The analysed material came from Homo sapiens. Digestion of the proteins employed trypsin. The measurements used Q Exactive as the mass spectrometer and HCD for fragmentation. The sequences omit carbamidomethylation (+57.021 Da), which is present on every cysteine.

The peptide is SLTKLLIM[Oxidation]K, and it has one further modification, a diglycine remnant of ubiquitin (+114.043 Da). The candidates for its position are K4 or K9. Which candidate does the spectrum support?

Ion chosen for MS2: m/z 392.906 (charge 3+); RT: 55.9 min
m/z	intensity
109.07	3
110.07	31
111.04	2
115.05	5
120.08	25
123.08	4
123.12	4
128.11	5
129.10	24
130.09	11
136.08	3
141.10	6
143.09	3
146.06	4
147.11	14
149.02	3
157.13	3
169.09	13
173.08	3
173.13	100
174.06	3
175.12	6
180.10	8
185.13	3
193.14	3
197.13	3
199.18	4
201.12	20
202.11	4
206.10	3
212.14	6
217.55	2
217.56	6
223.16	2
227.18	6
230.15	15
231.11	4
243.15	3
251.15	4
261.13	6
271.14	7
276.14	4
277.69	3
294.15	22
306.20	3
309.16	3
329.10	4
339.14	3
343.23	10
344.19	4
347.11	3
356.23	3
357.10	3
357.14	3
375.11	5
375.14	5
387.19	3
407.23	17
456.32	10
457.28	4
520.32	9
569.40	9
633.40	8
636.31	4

Evidence: y1 at 147.11, y2 at 294.15 and y3 at 407.23. Fits K4. Does not fit K9. The answer is K4, corresponding to SLTK[GG]LLIM[Oxidation]K.

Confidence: 0.99
Peak labels: y1-H2O = 129.10 | y1-NH3 = 130.09 | y1 = 147.11 | a2 = 173.13 | b2 = 201.12 | y2-CH4SO = 230.15 | y2-H2O = 276.14 | y2 = 294.15 | y3-CH4SO = 343.23 | y3 = 407.23 | y4-CH4SO = 456.32 | int LTK[GG] = 457.28 | y4 = 520.32 | y5-CH4SO = 569.40 | y5 = 633.40